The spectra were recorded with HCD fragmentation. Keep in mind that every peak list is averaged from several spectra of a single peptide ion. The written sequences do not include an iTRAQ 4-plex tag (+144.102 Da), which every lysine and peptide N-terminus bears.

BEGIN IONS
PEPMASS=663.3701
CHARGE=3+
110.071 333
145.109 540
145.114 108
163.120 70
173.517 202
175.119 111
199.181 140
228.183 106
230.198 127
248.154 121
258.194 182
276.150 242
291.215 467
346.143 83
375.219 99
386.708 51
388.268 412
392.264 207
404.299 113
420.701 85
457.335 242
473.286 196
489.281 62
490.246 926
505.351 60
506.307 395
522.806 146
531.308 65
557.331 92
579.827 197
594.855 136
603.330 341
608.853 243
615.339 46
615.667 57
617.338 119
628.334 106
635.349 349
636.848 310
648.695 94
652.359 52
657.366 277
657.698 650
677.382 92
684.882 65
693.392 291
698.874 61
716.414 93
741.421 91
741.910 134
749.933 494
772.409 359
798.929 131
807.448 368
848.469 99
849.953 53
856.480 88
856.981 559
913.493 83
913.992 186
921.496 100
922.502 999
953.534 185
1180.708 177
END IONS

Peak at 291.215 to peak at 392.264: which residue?
gap=101.049; residue=threonine (T); residue mass=101.048

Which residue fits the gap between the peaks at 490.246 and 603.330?
It works out to 113.084, which fits leucine or isoleucine (L/I) (residue mass 113.084).

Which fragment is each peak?
490.246 → b3
657.698 → precursor-NH3 3+
856.981 → y12 2+
145.109 → tag ion
749.933 → y10 2+
291.215 → y1
506.307 → y3
807.448 → y11 2+
772.409 → y5
635.349 → y4
603.330 → b4
110.071 → immonium H
636.848 → y8 2+
693.392 → y9 2+
657.366 → precursor-H2O 3+
608.853 → b8 2+
276.150 → b1
392.264 → y2
579.827 → y7 2+
522.806 → y6 2+
741.910 → b10 2+
798.929 → b11 2+
248.154 → a1
617.338 → y4-H2O
628.334 → y8-NH3 2+
375.219 → b2
848.469 → y12-NH3 2+
716.414 → b5
677.382 → b9 2+
741.421 → y10-NH3 2+
684.882 → y9-NH3 2+
489.281 → y3-NH3
386.708 → y5 2+

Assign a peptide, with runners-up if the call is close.
* MVDIINNKHENTK, probability 99%

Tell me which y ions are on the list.
y1, y2, y3, y4, y5, y6, y7, y8, y9, y10, y11 and y12.